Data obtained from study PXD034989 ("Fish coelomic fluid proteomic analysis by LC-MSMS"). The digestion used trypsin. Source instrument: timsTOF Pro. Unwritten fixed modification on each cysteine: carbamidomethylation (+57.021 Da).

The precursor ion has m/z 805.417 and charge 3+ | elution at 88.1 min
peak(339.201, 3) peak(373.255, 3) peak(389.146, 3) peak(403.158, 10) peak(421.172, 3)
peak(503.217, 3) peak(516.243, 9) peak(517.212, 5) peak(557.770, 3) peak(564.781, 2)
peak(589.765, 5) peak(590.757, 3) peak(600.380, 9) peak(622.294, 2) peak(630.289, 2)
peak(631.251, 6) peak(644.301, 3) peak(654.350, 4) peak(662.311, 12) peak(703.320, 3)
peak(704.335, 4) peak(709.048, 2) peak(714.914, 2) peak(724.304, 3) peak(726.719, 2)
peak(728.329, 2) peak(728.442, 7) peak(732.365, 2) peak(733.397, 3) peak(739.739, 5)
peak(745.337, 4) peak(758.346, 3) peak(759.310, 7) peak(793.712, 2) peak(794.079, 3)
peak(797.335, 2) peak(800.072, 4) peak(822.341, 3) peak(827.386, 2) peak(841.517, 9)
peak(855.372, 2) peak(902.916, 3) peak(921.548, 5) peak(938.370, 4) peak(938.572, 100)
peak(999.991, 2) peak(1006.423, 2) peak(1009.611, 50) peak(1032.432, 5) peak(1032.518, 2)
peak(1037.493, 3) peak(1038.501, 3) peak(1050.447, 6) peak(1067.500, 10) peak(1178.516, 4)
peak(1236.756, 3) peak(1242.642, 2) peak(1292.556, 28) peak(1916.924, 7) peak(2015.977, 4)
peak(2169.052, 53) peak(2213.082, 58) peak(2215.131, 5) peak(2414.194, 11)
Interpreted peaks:
ion	m/z
int. PLQ	339.201
y3	373.255
int. CDI	389.146
b3-H2O	403.158
b3	421.172
b4-H2O	516.243
y5	600.380
b5-H2O	644.301
b5	662.311
y6	728.442
b6	822.341
y7	841.517
y8-NH3	921.548
y8	938.572
y9	1009.611
b8-H2O	1032.432
b8	1050.447
b9	1178.516
y11	1236.756
b10	1292.556
ID: EYQLQCDIQNIAPLQNLVVR
Match probability: 99%
Backbone bonds with an ion: 12 of 19